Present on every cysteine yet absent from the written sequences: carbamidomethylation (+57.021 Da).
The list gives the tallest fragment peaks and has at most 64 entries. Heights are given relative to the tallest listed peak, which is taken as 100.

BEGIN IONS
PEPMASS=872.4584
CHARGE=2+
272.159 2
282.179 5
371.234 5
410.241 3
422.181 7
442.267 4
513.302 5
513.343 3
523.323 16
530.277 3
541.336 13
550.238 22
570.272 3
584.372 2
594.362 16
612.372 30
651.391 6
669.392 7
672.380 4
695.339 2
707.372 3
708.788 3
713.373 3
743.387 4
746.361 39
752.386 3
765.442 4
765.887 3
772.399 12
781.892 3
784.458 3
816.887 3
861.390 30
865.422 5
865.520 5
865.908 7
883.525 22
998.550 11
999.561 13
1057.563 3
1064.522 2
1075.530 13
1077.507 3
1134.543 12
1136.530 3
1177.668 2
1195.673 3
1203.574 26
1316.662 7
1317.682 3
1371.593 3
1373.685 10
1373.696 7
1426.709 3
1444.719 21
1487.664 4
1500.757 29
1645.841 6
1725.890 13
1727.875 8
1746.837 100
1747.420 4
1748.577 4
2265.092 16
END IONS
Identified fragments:
| m/z | ion |
|---|---|
| 422.181 | y3 +CSR |
| 550.238 | y4 +Q |
| 746.361 | y6 +PV |
| 861.390 | y7 +D |
| 1075.530 | y8 +K(hib) |
| 1203.574 | y10 +AG |
| 1316.662 | y11 +L |
| 1373.685 | y12 +G |
| 1444.719 | y13 +A |
| 772.399 | y14^2 +V |
| 371.234 | b4 |
| 541.336 | b6 +GL |
| 612.372 | b7 +A |
| 669.392 | b8 +G |
| 883.525 | b9 +K(hib) |
| 442.267 | b9^2 |
| 998.550 | b10 +D |
| 1426.709 | y13-H2O |
| 282.179 | b3-H2O |
| 410.241 | b5-H2O |
| 523.323 | b6-H2O |
| 594.362 | b7-H2O |
| 651.391 | b8-H2O |
| 865.520 | b9-H2O |
| 513.343 | a6 |
| 272.159 | internal GK(hib) |
| 999.561 | b10 isotope |
Candidate peptides:
* VTVAGLAGK(hib)DPVQCSR - 0.90
Modifications: hydroxyisobutyrylation on K9 | Elemental formula: C73H126N22O25S | Theoretical neutral mass: 1742.8985 Da | Precursor mass error: +2.1 ppm | Intensity explained: 55% | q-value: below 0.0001 | Protein match: Parkinson disease protein 7 homolog (Park7, Q99LX0) | Neutral mass: 1742.902 Da

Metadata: The sample derives from Mus musculus. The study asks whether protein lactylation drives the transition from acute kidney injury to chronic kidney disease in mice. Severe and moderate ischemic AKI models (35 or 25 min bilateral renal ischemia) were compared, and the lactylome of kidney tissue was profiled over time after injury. Experimental condition: material: kidney. Digestion was done with trypsin. Which instrument? timsTOF Pro. Processing: isotope clusters collapsed and converted to charge 1; other peaks left as measured.